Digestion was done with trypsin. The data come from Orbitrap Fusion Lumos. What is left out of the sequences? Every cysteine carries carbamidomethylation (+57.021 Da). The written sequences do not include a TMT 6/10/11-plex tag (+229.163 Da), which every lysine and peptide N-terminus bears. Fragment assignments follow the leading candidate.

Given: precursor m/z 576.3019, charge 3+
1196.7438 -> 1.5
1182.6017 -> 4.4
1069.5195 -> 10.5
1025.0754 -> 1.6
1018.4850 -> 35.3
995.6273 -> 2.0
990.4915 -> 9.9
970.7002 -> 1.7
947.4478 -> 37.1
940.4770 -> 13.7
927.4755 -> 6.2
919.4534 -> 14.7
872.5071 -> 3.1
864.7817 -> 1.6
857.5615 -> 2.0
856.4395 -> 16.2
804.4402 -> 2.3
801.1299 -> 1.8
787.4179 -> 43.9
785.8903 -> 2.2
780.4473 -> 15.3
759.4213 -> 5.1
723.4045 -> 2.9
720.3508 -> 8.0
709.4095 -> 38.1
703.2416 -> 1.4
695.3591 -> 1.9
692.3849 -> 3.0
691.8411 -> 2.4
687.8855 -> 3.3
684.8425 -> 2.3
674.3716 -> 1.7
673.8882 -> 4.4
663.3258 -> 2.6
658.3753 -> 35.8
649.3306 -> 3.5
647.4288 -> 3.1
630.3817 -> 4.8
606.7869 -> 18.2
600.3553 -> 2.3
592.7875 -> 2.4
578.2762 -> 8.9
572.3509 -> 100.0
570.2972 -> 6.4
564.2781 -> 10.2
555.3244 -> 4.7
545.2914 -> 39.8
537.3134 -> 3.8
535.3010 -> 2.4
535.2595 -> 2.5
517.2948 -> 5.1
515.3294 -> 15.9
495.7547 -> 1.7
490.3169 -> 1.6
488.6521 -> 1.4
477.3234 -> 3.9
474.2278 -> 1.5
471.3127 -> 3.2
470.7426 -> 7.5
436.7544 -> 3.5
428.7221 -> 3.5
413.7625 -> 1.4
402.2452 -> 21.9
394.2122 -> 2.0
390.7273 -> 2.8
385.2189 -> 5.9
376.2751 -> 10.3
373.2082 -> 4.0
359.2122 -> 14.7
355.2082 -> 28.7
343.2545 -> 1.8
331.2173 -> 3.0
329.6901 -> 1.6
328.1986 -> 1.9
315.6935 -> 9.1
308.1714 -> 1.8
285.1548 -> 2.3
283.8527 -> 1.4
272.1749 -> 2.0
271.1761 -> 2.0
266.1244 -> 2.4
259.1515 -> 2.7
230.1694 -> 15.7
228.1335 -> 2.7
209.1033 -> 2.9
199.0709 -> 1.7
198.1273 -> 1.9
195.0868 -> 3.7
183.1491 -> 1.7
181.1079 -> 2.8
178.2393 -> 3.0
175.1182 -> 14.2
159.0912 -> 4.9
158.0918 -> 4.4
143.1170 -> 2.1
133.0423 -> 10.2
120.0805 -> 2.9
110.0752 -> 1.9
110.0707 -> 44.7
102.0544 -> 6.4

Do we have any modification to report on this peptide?
No modification to report.

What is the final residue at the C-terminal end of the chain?
R, arginine.

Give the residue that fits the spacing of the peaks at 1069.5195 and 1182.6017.
The gap amounts to 113.0822; the matching residue is leucine or isoleucine (L/I) at residue mass 113.0841.

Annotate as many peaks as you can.
y1 at 175.1182, y4 at 402.2452, y5 at 515.3294, y6 at 572.3509, y7 at 709.4095, y7++ at 355.2082, y8 at 780.4473, y8++ at 390.7273, y9 at 940.4770, y9++ at 470.7426, y10 at 1069.5195, y10++ at 535.2595, y11 at 1182.6017, y12++ at 684.8425, b1 at 359.2122, b2 at 545.2914, b3 at 658.3753, b4 at 787.4179, b5 at 947.4478, b6 at 1018.4850, b7++ at 578.2762, b8++ at 606.7869, b9++ at 663.3258, b10++ at 691.8411, b11++ at 720.3508, y1-NH3 at 158.0918, y2-NH3 at 271.1761, y3-NH3 at 328.1986, y4-NH3 at 385.2189, y6-NH3 at 555.3244, y7-NH3 at 692.3849, a1 at 331.2173, a2 at 517.2948, a3 at 630.3817, a4 at 759.4213, a5 at 919.4534, a6 at 990.4915, parent-H2O+++ at 570.2972, int AH-CO at 181.1079, int HG at 195.0868, int AH at 209.1033, int GIG at 228.1335, int AHG at 266.1244, int GIGG at 285.1548, int HGI at 308.1714, immonium E at 102.0544, immonium H at 110.0707, immonium C(cam) at 133.0423, immonium W at 159.0912, cleaved tag at 230.1694

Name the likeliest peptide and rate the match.
EWIECAHGIGGIR (prob. 99%)

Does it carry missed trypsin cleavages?
No missed cleavages.

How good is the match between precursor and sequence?
The calculated value is m/z 576.3014, and the resulting error is +0.9 ppm.

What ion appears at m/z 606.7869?
The peak at m/z 606.7869 is assigned to b8++, which represents the first 8 residues (EWIECAHG), charge 2+.

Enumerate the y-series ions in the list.
y1, y4, y5, y6, y7, y8, y9, y10, y11 and y12.